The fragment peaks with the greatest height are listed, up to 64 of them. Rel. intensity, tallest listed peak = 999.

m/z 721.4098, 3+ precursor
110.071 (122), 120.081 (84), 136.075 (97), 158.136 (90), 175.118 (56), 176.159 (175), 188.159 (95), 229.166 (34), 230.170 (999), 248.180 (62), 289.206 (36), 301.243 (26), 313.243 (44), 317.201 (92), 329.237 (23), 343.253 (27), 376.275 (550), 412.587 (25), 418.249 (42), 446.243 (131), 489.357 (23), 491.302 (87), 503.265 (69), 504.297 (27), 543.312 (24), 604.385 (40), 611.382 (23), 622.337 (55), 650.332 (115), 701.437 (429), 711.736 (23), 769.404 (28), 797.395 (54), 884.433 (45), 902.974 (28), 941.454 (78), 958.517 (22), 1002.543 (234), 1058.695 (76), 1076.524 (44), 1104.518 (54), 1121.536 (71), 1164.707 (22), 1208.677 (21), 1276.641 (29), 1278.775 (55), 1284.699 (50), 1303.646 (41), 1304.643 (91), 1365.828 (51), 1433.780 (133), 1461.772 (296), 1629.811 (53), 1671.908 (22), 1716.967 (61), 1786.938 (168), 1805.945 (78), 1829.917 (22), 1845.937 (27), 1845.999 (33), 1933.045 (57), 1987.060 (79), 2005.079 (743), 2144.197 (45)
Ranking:
1) [TMT6plex]-SEGFFSGYK[TMT6plex]PLDK[TMT6plex] (confidence 0.99)
Modified residues: a TMT 6/10/11-plex tag on the N-terminus, a TMT 6/10/11-plex tag on K9 and a TMT 6/10/11-plex tag on K13
Monoisotopic mass: 2161.2028 Da
Mass error: +2.2 ppm
Intensity explained: 60%
Bonds covered: 12 of 12
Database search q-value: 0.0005
Source protein: Peptidase M14 domain-containing protein (NEMVEDRAFT_v1g98336, A7RYY0)
Location: 87-99
Organism: Nematostella vectensis
Precursor neutral mass: 2161.208 Da
Order not fixed by the main ion series: none
Peaks accounted for: {"230.17": "intact tag", "376.28": "y(1)", "701.44": "y(4)", "1461.77": "b(9)", "1786.94": "b(12)", "1433.78": "a(9)", "446.24": "b(2)", "650.33": "b(4)", "136.08": "Y immonium", "317.20": "b(1)", "491.30": "y(2)", "120.08": "F immonium", "941.45": "b(7)", "1058.70": "y(5)", "503.27": "b(3)", "1716.97": "y(11)", "622.34": "a(4)", "1278.78": "y(7)", "797.40": "b(5)", "1104.52": "b(8)", "884.43": "b(6)", "1076.52": "a(8)", "418.25": "a(2)", "604.39": "y(3)", "289.21": "a(1)", "1846.00": "y(12)", "769.40": "a(5)", "611.38": "y(6)^2+", "1671.91": "b(11)"}

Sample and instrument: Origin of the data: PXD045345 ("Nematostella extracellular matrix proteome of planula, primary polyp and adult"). The material is from Nematostella vectensis. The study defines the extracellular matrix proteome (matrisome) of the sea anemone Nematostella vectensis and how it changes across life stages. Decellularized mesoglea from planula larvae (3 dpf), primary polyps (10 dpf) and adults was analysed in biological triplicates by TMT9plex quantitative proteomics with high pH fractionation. Experimental condition: material: decellularized mesoglea (extracellular matrix). The protein sample was treated with trypsin for digestion. Acquisition was done on Q Exactive.